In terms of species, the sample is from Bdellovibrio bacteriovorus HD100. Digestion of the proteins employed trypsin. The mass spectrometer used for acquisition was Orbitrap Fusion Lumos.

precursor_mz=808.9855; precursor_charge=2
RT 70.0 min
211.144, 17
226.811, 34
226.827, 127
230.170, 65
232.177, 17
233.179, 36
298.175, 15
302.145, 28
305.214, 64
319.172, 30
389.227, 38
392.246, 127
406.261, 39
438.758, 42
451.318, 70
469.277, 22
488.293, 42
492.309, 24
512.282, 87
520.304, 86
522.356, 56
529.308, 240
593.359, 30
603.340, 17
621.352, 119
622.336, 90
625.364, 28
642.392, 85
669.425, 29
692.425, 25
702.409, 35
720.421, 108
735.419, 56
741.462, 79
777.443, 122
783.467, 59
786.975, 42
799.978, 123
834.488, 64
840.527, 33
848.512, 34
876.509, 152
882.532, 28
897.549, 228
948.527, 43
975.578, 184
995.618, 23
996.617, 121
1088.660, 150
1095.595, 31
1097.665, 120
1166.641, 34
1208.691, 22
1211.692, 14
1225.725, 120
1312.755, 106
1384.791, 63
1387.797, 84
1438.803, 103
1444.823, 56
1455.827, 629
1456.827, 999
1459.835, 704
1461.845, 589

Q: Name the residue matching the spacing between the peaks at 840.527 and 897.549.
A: The observed gap, 57.022, agrees with the residue mass of glycine (G), 57.021.

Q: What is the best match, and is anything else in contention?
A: [TMTpro]-SQTVGVVLPLSGR
Reliability: secure
Alternative assignments: n/a

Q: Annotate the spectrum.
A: 298.175 (int PLS), 302.145 (y3-NH3), 305.214 (cleaved tag), 319.172 (y3), 392.246 (b1), 492.309 (a2), 512.282 (y5-NH3), 520.304 (b2), 529.308 (y5), 593.359 (a3), 603.340 (b3-H2O), 621.352 (b3), 625.364 (y6-NH3), 642.392 (y6), 692.425 (a4), 702.409 (b4-H2O), 720.421 (b4), 741.462 (y7), 777.443 (b5), 799.978 (precursor-H2O++), 840.527 (y8), 848.512 (a6), 876.509 (b6), 897.549 (y9), 975.578 (b7), 996.617 (y10), 1088.660 (b8), 1097.665 (y11), 1208.691 (y12-NH3), 1225.725 (y12)

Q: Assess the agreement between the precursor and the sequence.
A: -1.1 ppm, based on a calculated m/z of 808.9864.